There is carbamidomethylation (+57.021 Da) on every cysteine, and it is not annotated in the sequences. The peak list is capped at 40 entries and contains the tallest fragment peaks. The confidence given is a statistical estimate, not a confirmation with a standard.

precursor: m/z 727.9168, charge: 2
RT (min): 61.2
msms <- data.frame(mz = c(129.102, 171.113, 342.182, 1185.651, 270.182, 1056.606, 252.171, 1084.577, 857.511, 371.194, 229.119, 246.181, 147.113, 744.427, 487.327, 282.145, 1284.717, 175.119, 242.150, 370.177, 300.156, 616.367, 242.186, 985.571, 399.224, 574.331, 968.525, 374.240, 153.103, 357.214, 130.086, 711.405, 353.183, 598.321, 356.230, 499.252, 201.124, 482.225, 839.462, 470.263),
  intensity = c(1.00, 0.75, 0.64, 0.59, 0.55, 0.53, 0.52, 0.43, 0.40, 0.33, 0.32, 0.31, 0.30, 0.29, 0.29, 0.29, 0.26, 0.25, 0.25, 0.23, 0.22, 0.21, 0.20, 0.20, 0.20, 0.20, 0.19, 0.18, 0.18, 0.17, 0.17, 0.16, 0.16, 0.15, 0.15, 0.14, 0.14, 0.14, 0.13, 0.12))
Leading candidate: [Acetyl]-KVEAQLQELQVK
P(correct): 99%
Close rivals: -
Modifications: acetylation on the N-terminus
Calculated mass: 1453.8140 Da
Intensity explained: 81%
Taxon: Homo sapiens
Order taken from the database: none
Matched peaks: 129.10: y1-18 | 130.09: y1-17 | 147.11: y1 | 171.11: b1 | 201.12: int. VE-28 | 229.12: int. VE | 242.15: int. QL | 242.19: a2 | 246.18: y2 | 252.17: b2-18 | 270.18: b2 | 282.15: int. VEA-18 | 300.16: int. VEA | 353.18: int. LQE-18 | 356.23: y3-18 | 357.21: y3-17 | 371.19: int. LQE | 374.24: y3 | 399.22: b3 | 470.26: b4 | 487.33: y4 | 499.25: int. QLQE | 598.32: b5 | 616.37: y5 | 711.41: b6 | 744.43: y6 | 839.46: b7 | 857.51: y7 | 985.57: y8 | 1056.61: y9 | 1185.65: y10 | 1284.72: y11

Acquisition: Source species: Homo sapiens. Recorded for this sample: clinical group: histologically normal; time: adult; material: platelets; extract: SDS-PAGE gel protein fractionation; method: gel fractionation, LTQ Orbitrap Elite; fraction: 01. Digest: trypsin. Ions fragmented via HCD.